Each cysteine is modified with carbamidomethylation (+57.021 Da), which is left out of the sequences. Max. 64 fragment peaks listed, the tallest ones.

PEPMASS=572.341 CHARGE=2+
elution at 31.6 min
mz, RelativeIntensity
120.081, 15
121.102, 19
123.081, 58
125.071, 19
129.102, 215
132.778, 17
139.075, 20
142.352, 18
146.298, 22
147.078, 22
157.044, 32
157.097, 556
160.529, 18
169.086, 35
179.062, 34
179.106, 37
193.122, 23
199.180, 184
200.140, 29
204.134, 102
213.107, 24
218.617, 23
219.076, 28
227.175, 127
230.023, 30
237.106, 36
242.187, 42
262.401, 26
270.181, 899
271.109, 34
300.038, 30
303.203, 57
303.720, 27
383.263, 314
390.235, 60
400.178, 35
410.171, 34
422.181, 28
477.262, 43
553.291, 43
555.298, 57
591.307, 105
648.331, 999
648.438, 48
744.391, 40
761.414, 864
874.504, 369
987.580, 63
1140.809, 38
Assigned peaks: 648.331 y7, 270.181 b2, 761.414 y8, 157.097 b1, 874.504 y9, 383.263 b3, 129.102 a1, 199.180 int LI-CO, 227.175 int LI, 591.307 y6, 204.134 y2, 987.580 y10, 390.235 y4, 303.203 y3, 477.262 y5, 242.187 a2, 744.391 y8-NH3
Best hit: [Carbamyl]-ILIIGNSSVGK
Certainty: speculative
Alternatives: [Carbamyl]-LLIIGNSSVGK (speculative); [Carbamyl]-LLLIGNSSVGK (speculative)
Mass alone cannot separate the I and L versions.
Neutral mass: 1142.667 Da

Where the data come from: The material is from Homo sapiens. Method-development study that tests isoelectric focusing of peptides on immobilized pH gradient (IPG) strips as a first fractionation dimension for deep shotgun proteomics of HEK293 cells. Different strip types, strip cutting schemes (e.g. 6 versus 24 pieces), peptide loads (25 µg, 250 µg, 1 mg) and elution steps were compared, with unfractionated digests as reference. Sample details: run type: fraction series; strain: HEK293; material: cells; fraction: 11. The peptides result from digestion with trypsin. The fragments were produced by HCD.